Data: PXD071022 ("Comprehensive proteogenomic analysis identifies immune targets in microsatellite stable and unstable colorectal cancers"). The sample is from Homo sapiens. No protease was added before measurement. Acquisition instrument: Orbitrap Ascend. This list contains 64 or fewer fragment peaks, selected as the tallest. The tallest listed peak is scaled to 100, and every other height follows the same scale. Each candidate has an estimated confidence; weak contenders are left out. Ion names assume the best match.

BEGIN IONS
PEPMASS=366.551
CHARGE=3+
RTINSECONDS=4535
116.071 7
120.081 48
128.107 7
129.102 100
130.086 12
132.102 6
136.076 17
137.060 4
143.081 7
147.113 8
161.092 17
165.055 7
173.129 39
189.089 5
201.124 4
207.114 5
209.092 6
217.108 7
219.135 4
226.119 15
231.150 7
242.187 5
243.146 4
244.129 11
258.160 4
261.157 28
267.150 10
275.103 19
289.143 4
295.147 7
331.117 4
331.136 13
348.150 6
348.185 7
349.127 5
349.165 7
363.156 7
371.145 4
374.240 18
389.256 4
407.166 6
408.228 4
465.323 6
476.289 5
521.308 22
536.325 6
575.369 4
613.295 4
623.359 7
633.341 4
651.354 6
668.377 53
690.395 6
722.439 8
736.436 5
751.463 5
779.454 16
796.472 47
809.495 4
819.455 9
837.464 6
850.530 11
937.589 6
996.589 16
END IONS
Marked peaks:
147.113	y1 +K
261.157	y2 +N
374.240	y3 +L
521.308	y4 +F
668.377	y5 +F
796.472	y6 +K
996.589	y8 +SL
189.089	b2 +TS
129.102	y1-H2O
130.086	y1-NH3
243.146	y2-H2O
244.129	y2-NH3
651.354	y5-NH3
161.092	a2
173.129	SL-CO internal
201.124	SL internal
242.187	LK internal
267.150	FF-CO internal
295.147	FF internal
389.256	LKF internal
408.228	FFL internal
476.289	SLKF internal
536.325	LKFF internal
120.081	Imm-F
Putative peptide: TSLKFFLNK
Confidence: almost certain, 99%
Other contenders: none
Calculated mass: 1096.6281 Da
From protein: Rho-related BTB domain-containing protein 3 (RHOBTB3, O94955)
Residues: 408-416
Observed mass: 1096.631 Da
Residues the ladder does not order: none